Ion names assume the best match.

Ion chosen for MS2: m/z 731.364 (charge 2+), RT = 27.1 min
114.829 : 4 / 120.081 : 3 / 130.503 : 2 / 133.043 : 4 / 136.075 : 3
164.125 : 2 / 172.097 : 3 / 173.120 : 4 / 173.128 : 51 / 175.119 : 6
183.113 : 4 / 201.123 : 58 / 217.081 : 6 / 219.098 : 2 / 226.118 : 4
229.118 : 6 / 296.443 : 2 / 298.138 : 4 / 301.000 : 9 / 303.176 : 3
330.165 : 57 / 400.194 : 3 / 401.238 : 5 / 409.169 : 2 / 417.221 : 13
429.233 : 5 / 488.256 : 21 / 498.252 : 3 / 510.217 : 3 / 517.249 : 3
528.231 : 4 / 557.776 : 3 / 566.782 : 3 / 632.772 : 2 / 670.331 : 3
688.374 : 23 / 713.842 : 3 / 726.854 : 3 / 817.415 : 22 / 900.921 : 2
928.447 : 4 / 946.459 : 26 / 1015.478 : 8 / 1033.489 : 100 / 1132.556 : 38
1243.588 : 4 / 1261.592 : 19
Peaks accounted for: 175.119 -> y1 +R, 303.176 -> y2 +Q, 417.221 -> y3 +N, 488.256 -> y4 +A, 688.374 -> y5 +K[+72.0211], 817.415 -> y6 +E, 946.459 -> y7 +E, 1033.489 -> y8 +S, 517.249 -> y8(2+), 1132.556 -> y9 +V, 566.782 -> y9(2+), 1261.592 -> y10 +E, 201.123 -> b2 +SL, 330.165 -> b3 +E, 429.233 -> b4 +V, 400.194 -> y3-NH3, 928.447 -> y7-H2O, 1015.478 -> y8-H2O, 557.776 -> y9-H2O(2+), 1243.588 -> y10-H2O, 183.113 -> b2-H2O, 498.252 -> b5-H2O, 173.128 -> a2, 401.238 -> a4, 217.081 -> int(SE), 229.118 -> int(EV)
Plausible peptides:
#1 SLEVSEEK[+72.0211]ANQR - probable, 90%
Modifications: lactylation on K8
Formula: C59H100N18O25
Calculated mass: 1460.7107 Da

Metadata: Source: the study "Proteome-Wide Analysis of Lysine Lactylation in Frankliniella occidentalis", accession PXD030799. The sample is from Frankliniella sp. BIOUG14947-G11. The sample: material: whole insect; extract: anti-lactyllysine immunoaffinity enrichment. Proteolytic enzyme: trypsin. Peptides were fragmented with HCD and the spectra were recorded on Q Exactive HF.